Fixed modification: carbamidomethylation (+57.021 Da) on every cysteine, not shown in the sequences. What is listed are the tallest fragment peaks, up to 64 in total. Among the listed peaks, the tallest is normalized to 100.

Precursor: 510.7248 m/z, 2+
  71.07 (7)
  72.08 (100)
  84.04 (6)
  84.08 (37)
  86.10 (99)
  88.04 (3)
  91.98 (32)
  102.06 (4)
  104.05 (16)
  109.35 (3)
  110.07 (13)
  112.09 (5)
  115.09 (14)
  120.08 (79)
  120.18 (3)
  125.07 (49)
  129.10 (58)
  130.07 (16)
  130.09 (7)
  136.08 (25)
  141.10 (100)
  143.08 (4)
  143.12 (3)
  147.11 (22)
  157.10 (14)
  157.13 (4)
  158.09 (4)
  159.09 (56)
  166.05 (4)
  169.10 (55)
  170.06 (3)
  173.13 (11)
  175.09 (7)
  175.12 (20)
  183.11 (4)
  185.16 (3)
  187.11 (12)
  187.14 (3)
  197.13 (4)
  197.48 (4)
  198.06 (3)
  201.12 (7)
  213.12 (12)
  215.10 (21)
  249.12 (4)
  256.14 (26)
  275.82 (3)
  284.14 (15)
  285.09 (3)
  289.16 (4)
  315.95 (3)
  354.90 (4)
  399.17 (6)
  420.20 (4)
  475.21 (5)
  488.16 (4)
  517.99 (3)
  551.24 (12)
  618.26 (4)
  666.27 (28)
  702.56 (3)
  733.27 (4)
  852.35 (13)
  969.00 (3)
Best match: APWDMMNR
Estimated probability: 99%
Modified residues: none
Theoretical neutral mass: 1019.4317 Da
Mass error: +3.3 ppm
Bond coverage: 7 of 7
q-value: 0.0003
From protein: Chaperone protein HtpG (htpG, A0AAW4BCD6)
Protein positions: 292-299
Protein's organism: Vibrio anguillarum
Residues the ladder does not order: none
Matched peaks:
  71.07 (7) <none>
  72.08 (100) <none>
  84.04 (6) <none>
  84.08 (37) <none>
  86.10 (99) <none>
  88.04 (3) <D immonium>
  91.98 (32) <none>
  102.06 (4) <none>
  104.05 (16) <M immonium>
  109.35 (3) <none>
  110.07 (13) <none>
  112.09 (5) <R-NH3 immonium>
  115.09 (14) <none>
  120.08 (79) <none>
  120.18 (3) <none>
  125.07 (49) <none>
  129.10 (58) <none>
  130.07 (16) <none>
  130.09 (7) <none>
  136.08 (25) <none>
  141.10 (100) <a2>
  143.08 (4) <none>
  143.12 (3) <none>
  147.11 (22) <none>
  157.10 (14) <none>
  157.13 (4) <none>
  158.09 (4) <y1-NH3>
  159.09 (56) <W immonium>
  166.05 (4) <none>
  169.10 (55) <b2>
  170.06 (3) <none>
  173.13 (11) <none>
  175.09 (7) <none>
  175.12 (20) <y1>
  183.11 (4) <none>
  185.16 (3) <none>
  187.11 (12) <none>
  187.14 (3) <none>
  197.13 (4) <none>
  197.48 (4) <none>
  198.06 (3) <none>
  201.12 (7) <none>
  213.12 (12) <none>
  215.10 (21) <none>
  249.12 (4) <none>
  256.14 (26) <none>
  275.82 (3) <none>
  284.14 (15) <none>
  285.09 (3) <none>
  289.16 (4) <y2>
  315.95 (3) <none>
  354.90 (4) <none>
  399.17 (6) <PWD internal>
  420.20 (4) <y3>
  475.21 (5) <y7++>
  488.16 (4) <none>
  517.99 (3) <none>
  551.24 (12) <y4>
  618.26 (4) <none>
  666.27 (28) <y5>
  702.56 (3) <none>
  733.27 (4) <none>
  852.35 (13) <y6>
  969.00 (3) <none>

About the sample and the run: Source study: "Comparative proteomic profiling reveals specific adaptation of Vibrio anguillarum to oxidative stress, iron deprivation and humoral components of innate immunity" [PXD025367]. The sample comes from Vibrio anguillarum. The protease here was trypsin. Fragmentation was carried out by HCD, with Q Exactive as the instrument.